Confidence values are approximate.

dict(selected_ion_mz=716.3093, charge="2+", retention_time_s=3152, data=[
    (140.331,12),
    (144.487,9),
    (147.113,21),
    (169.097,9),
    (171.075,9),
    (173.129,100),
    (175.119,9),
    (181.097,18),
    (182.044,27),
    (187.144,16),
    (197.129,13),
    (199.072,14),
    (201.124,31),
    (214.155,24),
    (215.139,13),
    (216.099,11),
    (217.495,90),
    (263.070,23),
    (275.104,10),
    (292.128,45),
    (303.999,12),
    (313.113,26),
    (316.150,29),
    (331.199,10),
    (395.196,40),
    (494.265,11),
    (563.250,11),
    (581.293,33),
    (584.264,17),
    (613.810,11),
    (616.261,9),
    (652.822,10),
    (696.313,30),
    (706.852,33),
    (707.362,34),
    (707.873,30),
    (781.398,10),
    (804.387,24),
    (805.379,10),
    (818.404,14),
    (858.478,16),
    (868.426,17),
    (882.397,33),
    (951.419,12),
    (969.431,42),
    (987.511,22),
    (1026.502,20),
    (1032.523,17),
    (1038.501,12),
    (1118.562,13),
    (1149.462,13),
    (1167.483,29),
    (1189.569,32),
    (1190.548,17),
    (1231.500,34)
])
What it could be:
  SIDM[Oxidation]SWDSVTM[Oxidation]K, probability 99%
Modifications: oxidation on M4 and oxidation on M11 | Molecular formula: C59H94N14O23S2 | Calculated monoisotopic mass: 1430.6058 Da | Bond coverage: 9 of 11 | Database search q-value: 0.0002 | Taxon: Bos taurus | Residues the ladder does not order: S1-I2, T10-M11
Peak labels:
147.113	y_1
173.129	a_2
201.124	b_2
316.150	b_3
331.199	y_3-CH4SO
395.196	y_3
494.265	y_4
581.293	y_5
616.261	y_10(2+)
696.313	y_6
818.404	y_7-CH4SO
882.397	y_7
951.419	y_8-H2O
969.431	y_8
1231.500	y_10

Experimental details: Sample species: Bos taurus. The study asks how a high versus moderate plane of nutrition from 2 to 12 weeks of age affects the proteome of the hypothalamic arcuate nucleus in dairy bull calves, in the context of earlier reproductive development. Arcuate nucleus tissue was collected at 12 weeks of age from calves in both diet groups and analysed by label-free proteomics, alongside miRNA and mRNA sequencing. Experimental condition: material: hypothalamic arcuate nucleus. Proteolysis: trypsin. Peptides were fragmented with HCD and the spectra were recorded on Q Exactive HF.